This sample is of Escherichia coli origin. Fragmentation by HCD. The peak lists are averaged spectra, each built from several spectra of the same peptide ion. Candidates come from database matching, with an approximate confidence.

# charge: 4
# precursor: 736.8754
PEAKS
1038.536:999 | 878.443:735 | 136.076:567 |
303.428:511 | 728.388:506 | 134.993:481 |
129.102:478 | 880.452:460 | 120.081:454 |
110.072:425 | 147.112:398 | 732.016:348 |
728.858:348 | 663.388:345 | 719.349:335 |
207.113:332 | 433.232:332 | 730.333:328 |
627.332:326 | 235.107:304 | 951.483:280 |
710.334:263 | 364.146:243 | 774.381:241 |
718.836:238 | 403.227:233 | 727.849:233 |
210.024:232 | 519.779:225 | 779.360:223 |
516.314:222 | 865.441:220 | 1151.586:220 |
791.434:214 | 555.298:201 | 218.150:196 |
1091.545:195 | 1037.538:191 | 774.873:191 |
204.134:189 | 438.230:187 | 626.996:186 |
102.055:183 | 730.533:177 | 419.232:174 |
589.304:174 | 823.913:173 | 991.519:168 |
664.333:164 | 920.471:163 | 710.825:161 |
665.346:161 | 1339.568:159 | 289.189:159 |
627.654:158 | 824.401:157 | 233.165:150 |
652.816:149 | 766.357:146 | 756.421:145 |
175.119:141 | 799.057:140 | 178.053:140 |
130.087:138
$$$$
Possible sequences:
  E(pyro)IRIESHLGDGDDKVFLSAGSANIYAGK	0.90
PTMs: cyclisation to pyroglutamate on E1
Elemental formula: C129H202N36O43
Share of listed intensity explained: 51%
Fragment annotation: 102.055 = Imm-E, 110.072 = Imm-H, 120.081 = Imm-F, 129.102 = y1-H2O, 130.087 = y1-NH3, 136.076 = Imm-Y, 147.112 = y1, 204.134 = y2, 207.113 = b2-H2O, 235.107 = internal YA, 403.227 = y8-H2O²⁺, 419.232 = internal FLSA, 438.230 = y4, 519.779 = y11²⁺, 652.816 = b12²⁺, 665.346 = y6, 710.334 = b13²⁺, 710.825 = b13²⁺ iso1, 719.349 = y7-NH3, 774.381 = b14²⁺, 774.873 = b14²⁺ iso1, 823.913 = b15²⁺, 824.401 = b15²⁺ iso1, 878.443 = y17²⁺, 880.452 = y9, 951.483 = y10, 1038.536 = y11, 1151.586 = y12